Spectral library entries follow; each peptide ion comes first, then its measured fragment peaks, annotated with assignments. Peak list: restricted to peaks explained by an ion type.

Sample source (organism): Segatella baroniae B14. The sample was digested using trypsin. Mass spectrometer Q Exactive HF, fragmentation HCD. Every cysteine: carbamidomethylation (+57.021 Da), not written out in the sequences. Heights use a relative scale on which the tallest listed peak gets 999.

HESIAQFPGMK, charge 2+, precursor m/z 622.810
m/z 86.097 intensiteit 134 imm L/I
m/z 101.072 intensiteit 28 imm Q
m/z 104.053 intensiteit 67 imm M
m/z 110.072 intensiteit 999 imm H
m/z 120.081 intensiteit 99 imm F
m/z 129.103 intensiteit 136 y1-H2O
m/z 130.087 intensiteit 89 y1-NH3
m/z 147.113 intensiteit 162 y1
m/z 155.082 intensiteit 92 int PG
m/z 200.104 intensiteit 50 int AQ
m/z 201.124 intensiteit 33 int SI
m/z 239.114 intensiteit 345 a2
m/z 249.099 intensiteit 198 b2-H2O
m/z 267.109 intensiteit 660 b2
m/z 278.154 intensiteit 150 y2
m/z 286.121 intensiteit 63 int PGM
m/z 302.150 intensiteit 33 int FPG
m/z 335.175 intensiteit 92 y3
m/z 336.132 intensiteit 59 b3-H2O
m/z 354.141 intensiteit 103 b3
m/z 414.220 intensiteit 50 y4-H2O
m/z 432.228 intensiteit 886 y4
m/z 439.230 intensiteit 33 a4
m/z 449.215 intensiteit 48 b4-H2O
m/z 467.226 intensiteit 56 b4
m/z 538.264 intensiteit 72 b5
m/z 579.297 intensiteit 181 y5
m/z 613.800 intensiteit 61 prec-H2O++
m/z 648.313 intensiteit 28 b6-H2O
m/z 666.322 intensiteit 145 b6
m/z 690.329 intensiteit 31 y6-NH3
m/z 707.355 intensiteit 43 y6
m/z 778.393 intensiteit 132 y7
m/z 785.397 intensiteit 49 a7
m/z 795.381 intensiteit 38 b7-H2O
m/z 813.391 intensiteit 119 b7
m/z 891.478 intensiteit 52 y8
m/z 967.457 intensiteit 124 b9
m/z 978.510 intensiteit 307 y9
m/z 1107.553 intensiteit 152 y10
How sure: secure

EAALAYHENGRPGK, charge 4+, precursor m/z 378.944
m/z 110.072 intensiteit 400 imm H
m/z 129.102 intensiteit 139 y1-H2O
m/z 130.086 intensiteit 78 y1-NH3
m/z 136.076 intensiteit 372 imm Y
m/z 147.113 intensiteit 84 y1
m/z 155.082 intensiteit 413 int PG
m/z 157.134 intensiteit 463 int AL-CO
m/z 173.092 intensiteit 107 a2
m/z 183.077 intensiteit 131 b2-H2O
m/z 185.128 intensiteit 119 int AL
m/z 204.133 intensiteit 33 y2
m/z 239.114 intensiteit 36 int HE-CO
m/z 249.100 intensiteit 40 int HE-H2O
m/z 267.109 intensiteit 116 int HE
m/z 273.133 intensiteit 45 int YH-CO
m/z 298.823 intensiteit 205 y8+++
m/z 301.127 intensiteit 155 int YH
m/z 301.188 intensiteit 115 y3
m/z 353.178 intensiteit 125 y9+++
m/z 370.197 intensiteit 100 y7-H2O++
m/z 372.166 intensiteit 143 int AYH
m/z 376.856 intensiteit 209 y10+++
m/z 414.551 intensiteit 71 y11+++
m/z 439.217 intensiteit 98 y8-NH3++
m/z 447.731 intensiteit 999 y8++
m/z 514.315 intensiteit 87 y5
m/z 520.257 intensiteit 38 y9-H2O++
m/z 520.753 intensiteit 61 y9-NH3++
m/z 529.263 intensiteit 364 y9++
m/z 556.270 intensiteit 64 y10-NH3++
m/z 564.781 intensiteit 640 y10++
m/z 611.322 intensiteit 58 y6-NH3
m/z 621.324 intensiteit 126 y11++
m/z 628.353 intensiteit 298 y6
m/z 739.385 intensiteit 56 y7-H2O
m/z 740.376 intensiteit 74 y7-NH3
m/z 757.396 intensiteit 478 y7
m/z 894.454 intensiteit 134 y8
How sure: secure

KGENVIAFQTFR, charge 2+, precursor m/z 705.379
m/z 101.071 intensiteit 77 imm Q
m/z 120.081 intensiteit 75 imm F
m/z 175.119 intensiteit 236 y1
m/z 186.123 intensiteit 106 b2
m/z 297.155 intensiteit 73 b3-H2O
m/z 301.113 intensiteit 63 int GEN
m/z 305.161 intensiteit 62 y2-NH3
m/z 315.165 intensiteit 158 b3
m/z 322.187 intensiteit 151 y2
m/z 327.203 intensiteit 62 int NVI
m/z 400.182 intensiteit 82 int GENV
m/z 412.182 intensiteit 235 b4-NH3
m/z 423.235 intensiteit 69 y3
m/z 429.208 intensiteit 62 b4
m/z 500.283 intensiteit 236 a5
m/z 511.251 intensiteit 193 b5-NH3
m/z 528.277 intensiteit 200 b5
m/z 551.295 intensiteit 116 y4
m/z 613.366 intensiteit 77 a6
m/z 641.362 intensiteit 117 b6
m/z 696.377 intensiteit 77 prec-H2O++
m/z 696.869 intensiteit 210 prec-NH3++
m/z 698.362 intensiteit 272 y5
m/z 712.399 intensiteit 59 b7
m/z 769.399 intensiteit 787 y6
m/z 882.482 intensiteit 999 y7
m/z 981.552 intensiteit 245 y8
m/z 1095.594 intensiteit 267 y9
m/z 1224.635 intensiteit 132 y10
m/z 1281.659 intensiteit 492 y11
How sure: secure

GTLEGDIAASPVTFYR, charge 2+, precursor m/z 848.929
m/z 120.081 intensiteit 37 imm F
m/z 136.076 intensiteit 44 imm Y
m/z 159.077 intensiteit 25 b2
m/z 175.119 intensiteit 127 y1
m/z 215.139 intensiteit 48 int TL
m/z 243.134 intensiteit 114 int LE
m/z 254.150 intensiteit 207 b3-H2O
m/z 272.160 intensiteit 44 b3
m/z 284.087 intensiteit 28 int EGD-H2O
m/z 300.156 intensiteit 39 int LEG
m/z 302.097 intensiteit 48 int EGD
m/z 338.182 intensiteit 45 y2
m/z 373.210 intensiteit 33 a4
m/z 383.192 intensiteit 43 b4-H2O
m/z 401.202 intensiteit 53 b4
m/z 415.182 intensiteit 95 int LEGD
m/z 440.214 intensiteit 24 b5-H2O
m/z 458.223 intensiteit 20 b5
m/z 485.248 intensiteit 49 y3
m/z 555.240 intensiteit 119 b6-H2O
m/z 573.249 intensiteit 59 b6
m/z 586.298 intensiteit 74 y4
m/z 658.342 intensiteit 30 a7
m/z 668.325 intensiteit 64 b7-H2O
m/z 686.336 intensiteit 41 b7
m/z 739.363 intensiteit 42 b8-H2O
m/z 757.374 intensiteit 26 b8
m/z 765.397 intensiteit 28 y6-NH3
m/z 782.419 intensiteit 369 y6
m/z 810.397 intensiteit 24 b9-H2O
m/z 869.451 intensiteit 485 y7
m/z 922.475 intensiteit 20 y8-H2O
m/z 940.488 intensiteit 624 y8
m/z 993.511 intensiteit 31 y9-H2O
m/z 1011.525 intensiteit 999 y9
m/z 1124.609 intensiteit 317 y10
m/z 1239.631 intensiteit 120 y11
m/z 1296.658 intensiteit 410 y12
m/z 1425.699 intensiteit 110 y13
How sure: secure

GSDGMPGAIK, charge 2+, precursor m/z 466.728
m/z 70.066 intensiteit 74 imm P
m/z 84.081 intensiteit 102 imm K-NH3
m/z 86.097 intensiteit 263 imm L/I
m/z 88.040 intensiteit 128 imm D
m/z 104.053 intensiteit 244 imm M
m/z 117.066 intensiteit 346 a2
m/z 127.050 intensiteit 204 b2-H2O
m/z 129.102 intensiteit 149 y1-H2O
m/z 130.086 intensiteit 121 y1-NH3
m/z 145.061 intensiteit 321 b2
m/z 147.113 intensiteit 217 y1
m/z 155.081 intensiteit 63 int PG
m/z 173.056 intensiteit 29 int DG
m/z 175.072 intensiteit 38 int SD-CO
m/z 185.056 intensiteit 64 int SD-H2O
m/z 203.066 intensiteit 58 int SD
m/z 226.119 intensiteit 272 int PGA
m/z 242.077 intensiteit 172 b3-H2O
m/z 243.159 intensiteit 52 y5++
m/z 260.087 intensiteit 92 b3
m/z 260.197 intensiteit 126 y2
m/z 299.099 intensiteit 48 b4-H2O
m/z 317.109 intensiteit 56 b4
m/z 331.234 intensiteit 40 y3
m/z 339.203 intensiteit 215 int PGAI
m/z 388.255 intensiteit 65 y4
m/z 430.140 intensiteit 32 b5-H2O
m/z 457.720 intensiteit 40 prec-H2O++
m/z 485.308 intensiteit 999 y5
m/z 616.350 intensiteit 59 y6
m/z 673.370 intensiteit 217 y7
m/z 788.398 intensiteit 134 y8
How sure: secure

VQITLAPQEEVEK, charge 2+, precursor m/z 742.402
m/z 129.102 intensiteit 95 y1-H2O
m/z 130.086 intensiteit 49 y1-NH3
m/z 147.113 intensiteit 102 y1
m/z 187.144 intensiteit 37 int IT-CO
m/z 197.128 intensiteit 71 int IT-H2O
m/z 200.139 intensiteit 55 a2
m/z 211.107 intensiteit 237 b2-NH3
m/z 214.154 intensiteit 49 int QI-CO
m/z 215.139 intensiteit 93 int IT
m/z 226.118 intensiteit 70 int PQ
m/z 228.134 intensiteit 999 b2
m/z 242.149 intensiteit 48 int QI
m/z 286.175 intensiteit 47 int TLA
m/z 341.218 intensiteit 123 b3
m/z 355.161 intensiteit 106 int PQE
m/z 375.223 intensiteit 47 y3
m/z 424.255 intensiteit 111 b4-H2O
m/z 429.714 intensiteit 37 y7++
m/z 442.266 intensiteit 72 b4
m/z 484.204 intensiteit 138 int PQEE
m/z 504.266 intensiteit 77 y4
m/z 583.272 intensiteit 111 int PQEEV
m/z 633.310 intensiteit 61 y5
m/z 712.313 intensiteit 82 int PQEEVE
m/z 858.419 intensiteit 791 y7
m/z 929.456 intensiteit 425 y8
m/z 1042.540 intensiteit 173 y9
m/z 1143.589 intensiteit 345 y10
m/z 1256.671 intensiteit 295 y11
How sure: secure